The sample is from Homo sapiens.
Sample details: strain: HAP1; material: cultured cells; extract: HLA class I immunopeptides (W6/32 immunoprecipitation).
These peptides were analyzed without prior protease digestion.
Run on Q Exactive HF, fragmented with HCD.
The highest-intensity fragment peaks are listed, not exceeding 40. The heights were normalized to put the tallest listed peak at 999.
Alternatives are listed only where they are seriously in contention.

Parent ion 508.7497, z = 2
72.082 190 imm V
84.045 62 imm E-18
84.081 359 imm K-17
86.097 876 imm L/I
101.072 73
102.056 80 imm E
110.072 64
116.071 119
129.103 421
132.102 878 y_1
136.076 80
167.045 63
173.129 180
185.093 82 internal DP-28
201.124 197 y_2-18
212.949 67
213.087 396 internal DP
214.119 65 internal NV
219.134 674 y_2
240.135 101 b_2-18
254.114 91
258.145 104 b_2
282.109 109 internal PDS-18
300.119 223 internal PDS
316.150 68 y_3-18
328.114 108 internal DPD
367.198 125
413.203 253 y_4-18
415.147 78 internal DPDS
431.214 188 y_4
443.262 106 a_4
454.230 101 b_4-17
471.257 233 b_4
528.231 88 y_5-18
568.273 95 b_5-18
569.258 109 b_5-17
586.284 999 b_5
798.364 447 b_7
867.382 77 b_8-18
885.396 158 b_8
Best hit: KENVDPDSL (confidence 0.99)
Mods: none
Chemical formula: C42H69N11O18
Theoretical neutral mass: 1015.4822 Da
Error: +2.6 ppm
Matched intensity: 85%
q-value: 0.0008
Source protein: Schlafen family member 11 (SLFN11, Q7Z7L1)
Residues: 262-270
Organism: Homo sapiens
Precursor neutral mass: 1015.485 Da
Order not fixed by the main ion series: K1-E2, N3-V4, P6-D7